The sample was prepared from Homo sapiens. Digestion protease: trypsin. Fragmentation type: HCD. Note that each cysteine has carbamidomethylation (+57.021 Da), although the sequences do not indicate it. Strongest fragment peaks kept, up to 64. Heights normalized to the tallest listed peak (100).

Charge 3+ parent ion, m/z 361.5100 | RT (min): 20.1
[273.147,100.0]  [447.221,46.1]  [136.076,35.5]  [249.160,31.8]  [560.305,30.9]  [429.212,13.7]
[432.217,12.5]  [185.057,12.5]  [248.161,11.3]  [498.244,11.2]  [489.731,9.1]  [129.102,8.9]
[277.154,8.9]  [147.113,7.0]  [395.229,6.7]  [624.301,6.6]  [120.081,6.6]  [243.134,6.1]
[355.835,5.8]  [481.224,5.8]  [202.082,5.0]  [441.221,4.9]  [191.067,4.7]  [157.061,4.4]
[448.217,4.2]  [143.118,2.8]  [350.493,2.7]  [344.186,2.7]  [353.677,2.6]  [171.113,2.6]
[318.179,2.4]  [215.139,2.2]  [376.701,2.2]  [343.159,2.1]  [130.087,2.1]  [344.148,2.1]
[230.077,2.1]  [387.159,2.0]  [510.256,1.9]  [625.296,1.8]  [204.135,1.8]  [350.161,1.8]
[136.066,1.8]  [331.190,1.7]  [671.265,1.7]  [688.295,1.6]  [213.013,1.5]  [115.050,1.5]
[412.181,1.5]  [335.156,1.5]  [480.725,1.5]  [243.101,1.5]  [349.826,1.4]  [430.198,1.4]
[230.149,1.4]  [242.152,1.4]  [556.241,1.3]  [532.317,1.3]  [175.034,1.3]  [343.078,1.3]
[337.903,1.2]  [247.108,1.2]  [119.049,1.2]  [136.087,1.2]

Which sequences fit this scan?
SNEKNDFTK - 99%

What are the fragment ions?
- F immonium, 120.081
- y1-H2O, 129.102
- y1-NH3, 130.087
- y1, 147.113
- b2-NH3, 185.057
- b2, 202.082
- y2-H2O, 230.149
- y2, 248.161
- p-NH3+++, 355.835
- y6++, 376.701
- y3, 395.229
- y7-H2O++, 432.217
- y7++, 441.221
- y8-NH3++, 489.731
- y8++, 498.244
- y4, 510.256
- b5-NH3, 556.241
- y5, 624.301
- b6-NH3, 671.265
- b6, 688.295

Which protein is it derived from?
Serine beta-lactamase-like protein LACTB, mitochondrial (LACTB, P83111), residues 256 to 264.